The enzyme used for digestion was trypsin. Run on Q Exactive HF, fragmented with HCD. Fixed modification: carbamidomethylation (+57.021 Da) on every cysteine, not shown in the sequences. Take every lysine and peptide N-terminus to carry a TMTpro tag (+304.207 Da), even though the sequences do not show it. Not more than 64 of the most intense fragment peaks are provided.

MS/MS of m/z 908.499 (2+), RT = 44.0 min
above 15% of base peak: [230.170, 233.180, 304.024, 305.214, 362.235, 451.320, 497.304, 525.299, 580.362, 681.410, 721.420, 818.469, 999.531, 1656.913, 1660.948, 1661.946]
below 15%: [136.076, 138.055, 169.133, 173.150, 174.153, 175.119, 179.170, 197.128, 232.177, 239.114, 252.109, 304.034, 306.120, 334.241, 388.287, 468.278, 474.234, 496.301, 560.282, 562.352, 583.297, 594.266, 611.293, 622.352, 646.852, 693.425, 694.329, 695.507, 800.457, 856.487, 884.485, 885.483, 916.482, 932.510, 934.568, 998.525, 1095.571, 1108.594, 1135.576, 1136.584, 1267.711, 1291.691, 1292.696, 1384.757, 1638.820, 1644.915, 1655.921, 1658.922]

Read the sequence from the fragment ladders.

Precursor (2+) at m/z 908.499: neutral mass 1814.983 Da.

The y ladder begins at 19.018 (water plus a proton) and is read from the C-terminus:
y1 451.320: +432.302 = K(+304.21)
y2 580.362: +129.042 = E
y3 681.410: +101.048 = T
y4 818.469: +137.059 = H
y5 932.510: +114.041 = N
y6 1095.571: +163.061 = Y
y8 1291.691: +196.120 = a gap (could be P + V, in either order)
From the final y ion to the full peptide (MH+): 524.30 = a gap (could be G + Y, after taking off the terminal +304.21, in either order)

b-ion series, N-terminus onward, starting at 1.007 (a proton):
b1 362.235: +361.228 = G with the terminal +304.21
b2 525.299: +163.064 = Y
b3 622.352: +97.053 = P
b4 721.420: +99.068 = V
b5 884.485: +163.065 = Y
b6 998.525: +114.040 = N
b7 1135.576: +137.051 = H
The last b ion falls 662.40 short of MH+ minus water, which corresponds to a gap of unknown composition

The spectrum is assigned to GYPVYNHTEK, calculated mass 1814.981 Da.

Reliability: 99%
Fragment matches:
136.076 → imm Y
169.133 → PV-CO internal
197.128 → PV internal
239.114 → HT internal
252.109 → NH internal
305.214 → whole tag
334.241 → a1
362.235 → b1
451.320 → y1
474.234 → PVYN internal
497.304 → a2
525.299 → b2
562.352 → y2-H2O
580.362 → y2
611.293 → PVYNH internal
622.352 → b3
681.410 → y3
693.425 → a4
721.420 → b4
800.457 → y4-H2O
818.469 → y4
856.487 → a5
884.485 → b5
932.510 → y5
998.525 → b6
1095.571 → y6
1135.576 → b7
1291.691 → y8